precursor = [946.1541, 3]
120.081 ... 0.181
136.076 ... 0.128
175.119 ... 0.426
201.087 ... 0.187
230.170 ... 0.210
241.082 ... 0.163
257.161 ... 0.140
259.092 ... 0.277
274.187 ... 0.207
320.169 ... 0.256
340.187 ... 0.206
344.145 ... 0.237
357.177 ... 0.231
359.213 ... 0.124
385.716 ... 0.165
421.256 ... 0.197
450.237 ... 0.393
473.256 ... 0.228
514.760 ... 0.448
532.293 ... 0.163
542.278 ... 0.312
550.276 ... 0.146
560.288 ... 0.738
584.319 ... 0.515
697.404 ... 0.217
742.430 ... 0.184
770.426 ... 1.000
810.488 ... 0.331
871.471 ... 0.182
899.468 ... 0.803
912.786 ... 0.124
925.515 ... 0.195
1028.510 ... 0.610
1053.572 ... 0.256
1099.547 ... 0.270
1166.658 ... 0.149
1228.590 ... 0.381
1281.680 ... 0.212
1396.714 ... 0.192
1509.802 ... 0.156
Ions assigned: 175.119 [y1]; 274.187 [y2]; 421.256 [y3]; 584.319 [y4]; 697.404 [y5]; 810.488 [y6]; 925.515 [y7]; 1053.572 [y8]; 1166.658 [y9]; 1281.680 [y10]; 1396.714 [y11]; 1509.802 [y12]; 359.213 [b1]; 473.256 [b2]; 560.288 [b3]; 770.426 [b5]; 899.468 [b6]; 1028.510 [b7]; 1099.547 [b8]; 1228.590 [b9]; 257.161 [y2-NH3]; 542.278 [b3-H2O]; 532.293 [a3]; 742.430 [a5]; 871.471 [a6]; 201.087 [EA internal]; 241.082 [EE-H2O internal]; 259.092 [EE internal]; 340.187 [PLE internal]; 344.145 [LDD internal]; 357.177 [DIQ internal]; 120.081 [immonium F]; 136.076 [immonium Y]; 230.170 [intact tag]
Possible sequences:
* [+229.1629]-ENSPLEEAEVLDDIQDLIYFVR (0.99)
Modified residues: a TMT 6/10/11-plex tag on the N-terminus | Formula: C124[13C]4H199N28[15N]O43 | Calculated monoisotopic mass: 2835.4381 Da | Intensity explained: 87% | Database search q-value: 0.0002 | From protein: MIA SH3 domain ER export factor 3 (Mia3, A0ABK0LMS4) | Observed mass: 2835.440 Da | Residues whose order the peaks leave open: P4-L5

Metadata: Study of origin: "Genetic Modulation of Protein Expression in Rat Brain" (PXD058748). The sample material stems from Rattus norvegicus. The sample: material: whole brain. Digestion: trypsin. Fragmentation was carried out by HCD, with Orbitrap Fusion as the instrument.